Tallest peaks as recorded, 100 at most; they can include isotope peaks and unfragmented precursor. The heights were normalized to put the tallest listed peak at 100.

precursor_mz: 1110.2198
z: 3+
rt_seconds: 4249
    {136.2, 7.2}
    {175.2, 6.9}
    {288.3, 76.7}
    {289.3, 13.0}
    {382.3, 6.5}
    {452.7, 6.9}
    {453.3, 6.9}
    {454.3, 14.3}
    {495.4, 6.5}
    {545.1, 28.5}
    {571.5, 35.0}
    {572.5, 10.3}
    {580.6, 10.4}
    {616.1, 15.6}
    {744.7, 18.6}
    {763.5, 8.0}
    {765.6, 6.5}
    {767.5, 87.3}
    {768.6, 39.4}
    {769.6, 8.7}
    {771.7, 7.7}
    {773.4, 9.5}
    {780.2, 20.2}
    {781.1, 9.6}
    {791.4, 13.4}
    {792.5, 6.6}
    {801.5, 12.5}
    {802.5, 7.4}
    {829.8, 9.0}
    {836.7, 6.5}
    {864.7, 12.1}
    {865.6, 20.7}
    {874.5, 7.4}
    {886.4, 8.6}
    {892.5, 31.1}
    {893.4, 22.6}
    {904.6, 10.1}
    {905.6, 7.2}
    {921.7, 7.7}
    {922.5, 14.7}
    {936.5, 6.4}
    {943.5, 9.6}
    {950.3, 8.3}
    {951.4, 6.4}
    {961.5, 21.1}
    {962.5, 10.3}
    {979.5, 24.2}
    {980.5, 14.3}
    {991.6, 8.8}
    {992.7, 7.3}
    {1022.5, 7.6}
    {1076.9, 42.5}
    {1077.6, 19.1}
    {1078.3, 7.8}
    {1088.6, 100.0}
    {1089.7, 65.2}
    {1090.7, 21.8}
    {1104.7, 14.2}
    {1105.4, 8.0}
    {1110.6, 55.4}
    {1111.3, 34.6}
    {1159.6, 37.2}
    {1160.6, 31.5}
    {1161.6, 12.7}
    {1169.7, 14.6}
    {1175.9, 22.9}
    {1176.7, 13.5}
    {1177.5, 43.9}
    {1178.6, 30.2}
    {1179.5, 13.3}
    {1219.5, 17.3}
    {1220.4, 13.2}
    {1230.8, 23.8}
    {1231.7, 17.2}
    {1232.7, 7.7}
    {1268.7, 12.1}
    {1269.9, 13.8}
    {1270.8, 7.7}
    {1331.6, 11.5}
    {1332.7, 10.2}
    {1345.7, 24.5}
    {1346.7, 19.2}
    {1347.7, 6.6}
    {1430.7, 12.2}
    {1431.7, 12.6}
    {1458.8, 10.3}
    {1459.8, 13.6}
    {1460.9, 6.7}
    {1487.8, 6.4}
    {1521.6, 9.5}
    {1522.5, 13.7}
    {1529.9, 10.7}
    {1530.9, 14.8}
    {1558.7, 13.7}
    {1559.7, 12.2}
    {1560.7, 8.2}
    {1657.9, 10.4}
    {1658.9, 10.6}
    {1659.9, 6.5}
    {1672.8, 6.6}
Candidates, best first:
- C[+39.9949]FYLSHTSPTPGVGALGAALDAAPSHPVPADLR (70%)
Labelled peaks:
- 136.2: Imm-Y
- 175.2: y1
- 288.3: y2
- 452.7: y8^2+
- 454.3: b3
- 545.1: y10^2+
- 571.5: y5
- 572.5: y5 isotope
- 580.6: y11^2+ or b10-H2O^2+
- 616.1: y12^2+
- 744.7: b14^2+
- 763.5: a6
- 765.6: y15^2+
- 767.5: y7
- 768.6: y7 isotope
- 773.4: b6-H2O
- 780.2: b15^2+
- 791.4: b6
- 792.5: b6 isotope
- 829.8: y17^2+
- 836.7: b16^2+
- 874.5: b7-H2O
- 892.5: b7
- 893.4: b7 isotope
- 904.6: y8
- 905.6: y8 isotope
- 950.3: y20^2+
- 961.5: b8-H2O
- 962.5: b8-H2O isotope
- 979.5: b8
- 980.5: b8 isotope
- 991.6: y9
- 1076.9: y23^2+
- 1088.6: y10
- 1089.7: y10 isotope
- 1159.6: y11
- 1160.6: y11 isotope
- 1169.7: b24^2+
- 1175.9: y25^2+
- 1177.5: b10
- 1178.6: b10 isotope
- 1219.5: y26^2+
- 1230.8: y12
- 1231.7: y12 isotope
- 1269.9: y27^2+
- 1331.6: b12
- 1332.7: b12 isotope
- 1345.7: y13
- 1346.7: y13 isotope
- 1430.7: b13
- 1431.7: b13 isotope
- 1458.8: y14
- 1459.8: a14
- 1487.8: b14
- 1521.6: b31^2+
- 1529.9: y15
- 1558.7: b15
- 1559.7: b15 isotope
- 1657.9: y17
- 1658.9: y17 isotope

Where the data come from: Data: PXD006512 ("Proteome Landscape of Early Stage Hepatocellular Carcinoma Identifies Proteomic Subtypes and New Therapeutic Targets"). Derived from Homo sapiens. enzyme=trypsin. MS instrument: Orbitrap Fusion | fragmentation: HCD. Fragment m/z values are accurate only to about 0.5.